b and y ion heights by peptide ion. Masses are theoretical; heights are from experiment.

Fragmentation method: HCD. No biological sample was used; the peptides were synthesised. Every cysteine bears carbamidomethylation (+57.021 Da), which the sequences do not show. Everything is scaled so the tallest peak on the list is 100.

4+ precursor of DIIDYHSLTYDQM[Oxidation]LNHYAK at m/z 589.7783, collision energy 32
mz:1135.5200 ab:11 <y9>, mz:892.4346 ab:38 <y7>, mz:868.9067 ab:38 <y14++>, mz:800.3772 ab:61 <y13++>, mz:745.3992 ab:72 <y6>, mz:709.9984 ab:60 <y17+++>
mz:700.3192 ab:15 <y11++>, mz:672.3036 ab:57 <y16+++>, mz:633.9613 ab:43 <y15+++>, mz:632.3151 ab:57 <y5>, mz:579.6069 ab:45 <y14+++>, mz:568.2637 ab:10 <y9++>
mz:518.2722 ab:27 <y4>, mz:446.7209 ab:13 <y7++>, mz:381.2133 ab:33 <y3>, mz:229.1183 ab:100 <b2>, mz:218.1499 ab:39 <y2>, mz:147.1128 ab:57 <y1>

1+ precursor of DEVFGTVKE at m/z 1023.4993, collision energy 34
mz:908.4724 ab:3 <y8>, mz:876.4462 ab:1 <b8>, mz:779.4298 ab:7 <y7>, mz:748.3512 ab:2 <b7>, mz:680.3614 ab:25 <y6>, mz:649.2828 ab:17 <b6>
mz:548.2351 ab:11 <b5>, mz:533.2930 ab:29 <y5>, mz:491.2137 ab:17 <b4>, mz:476.2715 ab:13 <y4>, mz:375.2238 ab:20 <y3>, mz:344.1452 ab:96 <b3>
mz:276.1554 ab:72 <y2>, mz:245.0768 ab:100 <b2>, mz:148.0604 ab:1 <y1>

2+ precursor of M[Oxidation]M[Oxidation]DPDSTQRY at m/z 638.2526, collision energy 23
mz:981.4272 ab:57 <y8>, mz:866.4003 ab:100 <y7>, mz:769.3475 ab:4 <y6>, mz:709.2167 ab:5 <b6>, mz:654.3206 ab:21 <y5>, mz:622.1848 ab:10 <b5>
mz:567.2885 ab:9 <y4>, mz:547.7157 ab:23 <b9++>, mz:466.2408 ab:7 <y3>, mz:433.7038 ab:7 <y7++>, mz:410.1050 ab:54 <b3>, mz:338.1823 ab:8 <y2>
mz:295.0781 ab:40 <b2>, mz:182.0812 ab:9 <y1>

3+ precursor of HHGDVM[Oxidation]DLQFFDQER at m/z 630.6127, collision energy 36
mz:969.4424 ab:33 <y7>, mz:921.3883 ab:16 <b8>, mz:841.3839 ab:100 <y6>, mz:808.3043 ab:72 <b7>, mz:694.3155 ab:88 <y5>, mz:693.2773 ab:11 <b6>
mz:547.2471 ab:68 <y4>, mz:546.2419 ab:72 <b5>, mz:447.1735 ab:19 <b4>, mz:432.2201 ab:75 <y3>, mz:404.6558 ab:84 <b7++>, mz:347.1423 ab:37 <b6++>
mz:304.1616 ab:7 <y2>, mz:275.1251 ab:63 <b2>, mz:175.1190 ab:53 <y1>

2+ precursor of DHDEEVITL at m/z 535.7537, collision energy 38
mz:838.3577 ab:5 <b7>, mz:725.2737 ab:59 <b6>, mz:626.2053 ab:100 <b5>, mz:497.1627 ab:27 <b4>, mz:470.2064 ab:2 <b8++>, mz:368.1201 ab:27 <b3>
mz:253.0931 ab:48 <b2>, mz:233.1496 ab:53 <y2>, mz:132.1019 ab:28 <y1>

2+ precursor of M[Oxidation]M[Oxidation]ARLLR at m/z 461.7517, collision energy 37
mz:401.2871 ab:25 <y3>, mz:388.2340 ab:12 <y6++>, mz:314.7163 ab:31 <y5++>, mz:295.0781 ab:4 <b2>, mz:288.2030 ab:16 <y2>, mz:279.1977 ab:6 <y4++>
mz:175.1190 ab:100 <y1>

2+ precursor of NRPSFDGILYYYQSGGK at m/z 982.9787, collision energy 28
mz:1761.8231 ab:18 <b15>, mz:1704.8016 ab:25 <b14>, mz:1694.8060 ab:31 <y15>, mz:1617.7697 ab:50 <b13>, mz:1489.7111 ab:57 <b12>, mz:1326.6477 ab:58 <b11>
mz:1248.6259 ab:52 <y11>, mz:1163.5844 ab:79 <b10>, mz:1078.5204 ab:31 <y9>, mz:1000.5211 ab:63 <b9>, mz:965.4363 ab:68 <y8>, mz:887.4370 ab:30 <b8>
mz:802.3730 ab:56 <y7>, mz:774.3529 ab:9 <b7>, mz:717.3315 ab:100 <b6>, mz:639.3097 ab:59 <y6>, mz:602.3045 ab:10 <b5>, mz:582.2958 ab:19 <b10++>
mz:500.7642 ab:12 <b9++>, mz:476.2463 ab:41 <y5>, mz:348.1878 ab:85 <y4>, mz:271.1513 ab:33 <b2>, mz:261.1557 ab:45 <y3>, mz:204.1343 ab:18 <y2>
mz:147.1128 ab:16 <y1>

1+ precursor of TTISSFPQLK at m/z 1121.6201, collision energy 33
mz:1020.5724 ab:1 <y9>, mz:975.5146 ab:1 <b9>, mz:919.5247 ab:3 <y8>, mz:862.4305 ab:1 <b8>, mz:806.4407 ab:8 <y7>, mz:719.4086 ab:7 <y6>
mz:637.3192 ab:2 <b6>, mz:632.3766 ab:12 <y5>, mz:490.2508 ab:2 <b5>, mz:485.3082 ab:100 <y4>, mz:403.2187 ab:2 <b4>, mz:388.2554 ab:3 <y3>
mz:316.1867 ab:2 <b3>, mz:260.1969 ab:8 <y2>, mz:203.1026 ab:2 <b2>, mz:147.1128 ab:1 <y1>

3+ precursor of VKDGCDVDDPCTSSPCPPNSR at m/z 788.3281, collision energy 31
mz:1536.5941 ab:2 <b14>, mz:1449.5620 ab:1 <b13>, mz:1362.5300 ab:2 <b12>, mz:1359.5780 ab:1 <y12>, mz:1261.4824 ab:4 <b11>, mz:1102.4946 ab:14 <y10>
mz:1101.4517 ab:2 <b10>, mz:1004.3989 ab:30 <b9>, mz:1001.4469 ab:23 <y9>, mz:914.4149 ab:21 <y8>, mz:889.3720 ab:6 <b8>, mz:827.3829 ab:100 <y7>
mz:774.3451 ab:6 <b7>, mz:768.8007 ab:2 <b14++>, mz:737.8061 ab:1 <y13++>, mz:730.3301 ab:11 <y6>, mz:725.2847 ab:1 <b13++>, mz:681.7687 ab:2 <b12++>
mz:680.2927 ab:9 <y12++>, mz:675.2767 ab:5 <b6>, mz:631.2448 ab:3 <b11++>, mz:570.2994 ab:60 <y5>, mz:560.2497 ab:3 <b5>, mz:551.2295 ab:2 <b10++>
mz:502.7031 ab:2 <b9++>, mz:473.2467 ab:8 <y4>, mz:457.7111 ab:7 <y8++>, mz:414.1951 ab:35 <y7++>, mz:376.1939 ab:1 <y3>, mz:365.6687 ab:3 <y6++>
mz:343.1976 ab:1 <b3>, mz:285.6534 ab:17 <y5++>, mz:262.1510 ab:2 <y2>, mz:228.1707 ab:2 <b2>, mz:175.1190 ab:1 <y1>

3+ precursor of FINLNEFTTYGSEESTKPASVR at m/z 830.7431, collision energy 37
mz:1612.7812 ab:14 <y15>, mz:1511.7336 ab:17 <y14>, mz:1410.6859 ab:29 <y13>, mz:1247.6227 ab:56 <y12>, mz:1190.6012 ab:19 <y11>, mz:1103.5691 ab:12 <y10>
mz:974.5266 ab:25 <y9>, mz:880.4285 ab:5 <y16++>, mz:845.4839 ab:31 <y8>, mz:806.8943 ab:9 <y15++>, mz:758.4519 ab:14 <y7>, mz:756.3704 ab:10 <y14++>
mz:705.8466 ab:12 <y13++>, mz:657.4042 ab:22 <y6>, mz:624.3149 ab:15 <y12++>, mz:595.8042 ab:7 <y11++>, mz:529.3093 ab:100 <y5>, mz:488.2867 ab:5 <b4>
mz:487.7669 ab:6 <y9++>, mz:432.2565 ab:4 <y4>, mz:375.2027 ab:53 <b3>, mz:361.2194 ab:7 <y3>, mz:274.1874 ab:4 <y2>, mz:261.1598 ab:46 <b2>
mz:175.1190 ab:27 <y1>

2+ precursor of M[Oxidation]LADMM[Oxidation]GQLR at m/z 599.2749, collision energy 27
mz:1050.5071 ab:14 <y9>, mz:937.4230 ab:100 <y8>, mz:866.3859 ab:58 <y7>, mz:751.3589 ab:22 <y6>, mz:473.2831 ab:26 <y4>, mz:469.2151 ab:11 <y8++>
mz:447.1908 ab:14 <b4>, mz:416.2616 ab:4 <y3>, mz:332.1638 ab:31 <b3>, mz:288.2030 ab:13 <y2>, mz:261.1267 ab:57 <b2>, mz:175.1190 ab:14 <y1>